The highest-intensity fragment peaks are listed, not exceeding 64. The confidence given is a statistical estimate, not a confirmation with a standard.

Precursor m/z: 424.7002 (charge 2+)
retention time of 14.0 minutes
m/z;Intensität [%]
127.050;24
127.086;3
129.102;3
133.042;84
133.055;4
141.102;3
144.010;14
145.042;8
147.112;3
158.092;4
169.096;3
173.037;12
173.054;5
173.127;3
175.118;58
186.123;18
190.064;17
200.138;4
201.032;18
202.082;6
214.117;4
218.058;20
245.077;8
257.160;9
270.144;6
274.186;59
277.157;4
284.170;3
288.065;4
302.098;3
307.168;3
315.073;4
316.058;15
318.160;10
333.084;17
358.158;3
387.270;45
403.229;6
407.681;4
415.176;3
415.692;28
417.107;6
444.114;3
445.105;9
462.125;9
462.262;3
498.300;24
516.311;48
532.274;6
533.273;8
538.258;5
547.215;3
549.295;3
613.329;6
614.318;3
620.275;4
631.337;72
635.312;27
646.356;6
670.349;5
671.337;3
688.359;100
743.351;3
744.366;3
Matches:
* C[+57.0215]GDEIVR, 0.99
Chemical formula: C33H57N11O13S
Calculated monoisotopic mass: 847.3858 Da
Mass error: +0.1 ppm
Matched intensity: 70%
Protein match: Rab GDP dissociation inhibitor (gdi-1, Q2V4S2)
Species: Caenorhabditis elegans
Stretches of unproven order: none
Annotation: 133.04: a1; 158.09: y1-NH3; 173.05: internal GD; 175.12: y1; 190.06: a2; 218.06: b2; 245.08: internal DE; 257.16: y2-NH3; 274.19: y2; 302.10: internal GDE; 307.17: y5-H2O++; 315.07: b3-H2O; 333.08: b3; 358.16: internal DEI; 387.27: y3; 415.18: internal GDEI; 415.69: precursor-H2O++; 444.11: b4-H2O; 462.13: b4; 498.30: y4-H2O; 516.31: y4; 613.33: y5-H2O; 631.34: y5; 670.35: y6-H2O; 671.34: y6-NH3; 688.36: y6

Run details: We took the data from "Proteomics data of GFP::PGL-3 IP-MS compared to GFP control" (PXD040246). The biological source of the sample is Caenorhabditis elegans. Recorded for this sample: material: embryos; treatment: heat stress (26 °C); extract: GFP-Trap immunoprecipitation. Digest: trypsin. Tandem mass spectra were obtained on Orbitrap Exploris 480 by means of HCD fragmentation.